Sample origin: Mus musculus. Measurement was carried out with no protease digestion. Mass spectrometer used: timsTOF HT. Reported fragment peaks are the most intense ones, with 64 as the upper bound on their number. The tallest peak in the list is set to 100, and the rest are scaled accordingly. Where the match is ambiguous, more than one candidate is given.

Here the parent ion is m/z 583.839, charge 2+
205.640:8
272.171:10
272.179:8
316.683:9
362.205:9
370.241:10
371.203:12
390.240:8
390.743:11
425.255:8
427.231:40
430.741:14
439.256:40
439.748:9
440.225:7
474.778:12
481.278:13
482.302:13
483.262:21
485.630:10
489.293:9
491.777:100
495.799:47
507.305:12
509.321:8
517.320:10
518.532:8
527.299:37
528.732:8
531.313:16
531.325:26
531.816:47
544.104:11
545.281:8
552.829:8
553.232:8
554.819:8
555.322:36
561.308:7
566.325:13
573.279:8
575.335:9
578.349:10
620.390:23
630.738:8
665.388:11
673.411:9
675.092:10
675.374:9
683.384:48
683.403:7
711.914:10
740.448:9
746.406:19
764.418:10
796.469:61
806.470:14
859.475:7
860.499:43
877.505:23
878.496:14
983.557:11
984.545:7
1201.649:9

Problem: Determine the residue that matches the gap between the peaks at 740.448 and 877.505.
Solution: Measured gap 137.057 versus residue mass 137.059: a match to histidine (H).

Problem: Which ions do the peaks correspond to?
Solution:
427.231 → y4
555.322 → y5
683.384 → y6
796.469 → y7
491.777 → y8²⁺
527.299 → y9²⁺
371.203 → b3
740.448 → b6
877.505 → b7
439.256 → b7²⁺
495.799 → b8²⁺
531.313 → b9²⁺
483.262 → y8-NH3²⁺
430.741 → b7-NH3²⁺
507.305 → int IQKH

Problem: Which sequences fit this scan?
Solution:
* LAWIQKHIAS 99%

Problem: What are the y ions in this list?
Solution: y4, y5, y6, y7, y8 and y9.

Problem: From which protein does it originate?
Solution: Coagulation factor XII (F12, Q80YC5), residues 588 to 597.